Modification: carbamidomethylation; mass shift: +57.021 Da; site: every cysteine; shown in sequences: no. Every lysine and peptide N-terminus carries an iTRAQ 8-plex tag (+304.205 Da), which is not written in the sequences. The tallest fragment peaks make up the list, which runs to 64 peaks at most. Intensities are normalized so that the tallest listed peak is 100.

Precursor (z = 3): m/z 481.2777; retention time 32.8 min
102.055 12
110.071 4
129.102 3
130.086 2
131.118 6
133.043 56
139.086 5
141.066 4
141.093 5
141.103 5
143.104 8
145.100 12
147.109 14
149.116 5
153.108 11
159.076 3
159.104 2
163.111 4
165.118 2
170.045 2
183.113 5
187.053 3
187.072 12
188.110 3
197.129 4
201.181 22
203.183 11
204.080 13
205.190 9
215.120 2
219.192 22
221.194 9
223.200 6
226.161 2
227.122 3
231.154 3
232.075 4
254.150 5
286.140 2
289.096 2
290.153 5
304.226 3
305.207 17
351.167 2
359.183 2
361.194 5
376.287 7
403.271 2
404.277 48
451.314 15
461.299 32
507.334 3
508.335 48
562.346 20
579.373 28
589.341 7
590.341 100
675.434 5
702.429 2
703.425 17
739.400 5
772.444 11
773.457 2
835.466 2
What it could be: {"VGELCAGK": "99%"}
Monoisotopic mass: 1440.8220 Da; Backbone bonds with an ion: 7 of 7; Measured neutral mass: 1440.811 Da
Assignments:
ion	m/z
y1 +K	451.314
y1^2+	226.161
y2 +G	508.335
y3 +A	579.373
y4 +C	739.400
b1 +V	404.277
b2 +G	461.299
b3 +E	590.341
b4 +L	703.425
y5-NH3	835.466
a1	376.287
a3	562.346
int(GE-CO)	159.076
int(GE)	187.072
int(CA-CO)	204.080
int(CA)	232.075
int(CAG)	289.096
Imm-E	102.055
Imm-C(cam)	133.043
intact tag	305.207

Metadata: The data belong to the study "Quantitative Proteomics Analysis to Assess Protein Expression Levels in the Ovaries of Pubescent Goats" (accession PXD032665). Sample from Capra hircus. Experimental condition: strain: Anhui white goat; material: ovary; itraq mix: prepubertal and pubertal ovaries. The digest was prepared with trypsin. Instrument for these spectra: Q Exactive HF.